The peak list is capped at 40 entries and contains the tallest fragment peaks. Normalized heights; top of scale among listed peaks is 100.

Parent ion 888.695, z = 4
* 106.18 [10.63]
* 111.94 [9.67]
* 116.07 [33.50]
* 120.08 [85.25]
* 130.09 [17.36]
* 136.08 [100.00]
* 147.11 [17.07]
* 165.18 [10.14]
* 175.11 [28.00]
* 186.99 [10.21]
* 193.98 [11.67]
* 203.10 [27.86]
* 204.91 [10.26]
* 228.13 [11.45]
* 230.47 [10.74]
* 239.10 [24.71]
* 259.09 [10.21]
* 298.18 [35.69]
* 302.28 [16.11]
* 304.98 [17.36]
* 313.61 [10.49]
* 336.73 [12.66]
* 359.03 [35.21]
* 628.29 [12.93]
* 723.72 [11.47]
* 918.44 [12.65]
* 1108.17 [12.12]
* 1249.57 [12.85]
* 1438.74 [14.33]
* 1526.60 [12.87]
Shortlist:
* TTISENNLNFYM(ox)TAAAELLEDHDAVTVVAAAIK, probability 60%
Precursor neutral mass: 3550.751 Da
Peak labels:
120.08: imm(F)
130.09: y1-NH3
136.08: imm(Y)
147.11: y1
175.11: a2
203.10: b2
228.13: int. NL
298.18: b3-H2O
628.29: b6-H2O
1438.74: y14

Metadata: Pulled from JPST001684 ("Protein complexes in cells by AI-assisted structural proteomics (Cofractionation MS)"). Material from Bacillus subtilis subsp. subtilis str. 168 was analysed. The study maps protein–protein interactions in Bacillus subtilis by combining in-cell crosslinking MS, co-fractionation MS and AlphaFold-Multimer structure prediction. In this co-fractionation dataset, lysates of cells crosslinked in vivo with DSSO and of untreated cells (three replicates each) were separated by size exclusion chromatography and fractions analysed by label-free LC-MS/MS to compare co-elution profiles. Sample details: strain: 168. Cleavage enzyme: trypsin. Instrument = Q Exactive.